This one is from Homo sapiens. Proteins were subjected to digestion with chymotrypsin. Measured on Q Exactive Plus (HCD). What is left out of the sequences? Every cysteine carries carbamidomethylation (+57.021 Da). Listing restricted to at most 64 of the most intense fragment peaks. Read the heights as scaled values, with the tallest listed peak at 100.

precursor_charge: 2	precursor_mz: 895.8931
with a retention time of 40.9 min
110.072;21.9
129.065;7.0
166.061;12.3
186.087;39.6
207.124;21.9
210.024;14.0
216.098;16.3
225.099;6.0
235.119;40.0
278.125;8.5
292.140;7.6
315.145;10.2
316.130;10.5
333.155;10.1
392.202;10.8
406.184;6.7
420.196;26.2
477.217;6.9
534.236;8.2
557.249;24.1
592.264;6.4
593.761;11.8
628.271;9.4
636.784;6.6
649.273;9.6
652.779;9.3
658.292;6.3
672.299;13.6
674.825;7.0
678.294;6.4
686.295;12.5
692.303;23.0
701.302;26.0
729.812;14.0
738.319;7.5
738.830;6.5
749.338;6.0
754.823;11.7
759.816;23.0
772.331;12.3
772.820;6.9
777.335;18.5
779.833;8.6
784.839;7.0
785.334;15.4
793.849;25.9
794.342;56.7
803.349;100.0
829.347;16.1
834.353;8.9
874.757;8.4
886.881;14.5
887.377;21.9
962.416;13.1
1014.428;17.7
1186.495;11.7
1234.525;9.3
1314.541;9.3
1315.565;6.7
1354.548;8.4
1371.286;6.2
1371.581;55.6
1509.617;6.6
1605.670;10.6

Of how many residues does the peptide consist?
Number of residues: 18.

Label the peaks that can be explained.
y2 (333.16), y4 (557.25), y5 (658.29), y7 (772.33), y8 (829.35), y10 (1014.43), y13 (1314.54), y15(2+) (754.82), y16 (1605.67), y16(2+) (803.35), b2 (186.09), b4 (420.20), b5 (477.22), b6 (534.24), b8 (777.34), b9 (834.35), b10 (962.42), b14 (1234.53), b15 (1371.58), b15(2+) (686.30), b16(2+) (729.81), b17(2+) (793.85), y2-H2O (315.15), y2-NH3 (316.13), y13-NH3(2+) (649.27), y16-H2O(2+) (794.34), b15-NH3 (1354.55), b17-H2O(2+) (784.84), b17-NH3(2+) (785.33), a4 (392.20), a8 (749.34), p-H2O(2+) (886.88), p-NH3(2+) (887.38), PH-CO internal (207.12), SQ internal (216.10), PH internal (235.12), PHG internal (292.14), immonium H (110.07)

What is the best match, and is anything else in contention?
#1 GQPHGGGWGQGGGTHSQW, 99%

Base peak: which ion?
The peak at m/z 803.349 is y16(2+): the last 16 residues (PHGGGWGQGGGTHSQW), charge 2+.

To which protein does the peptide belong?
Major prion protein (PRNP, P04156), residues 82 to 99.

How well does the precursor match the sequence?
Theoretical m/z = 895.8907, thus error = +2.6 ppm.

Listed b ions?
b2, b4, b5, b6, b8, b9, b10, b14, b15, b16 and b17.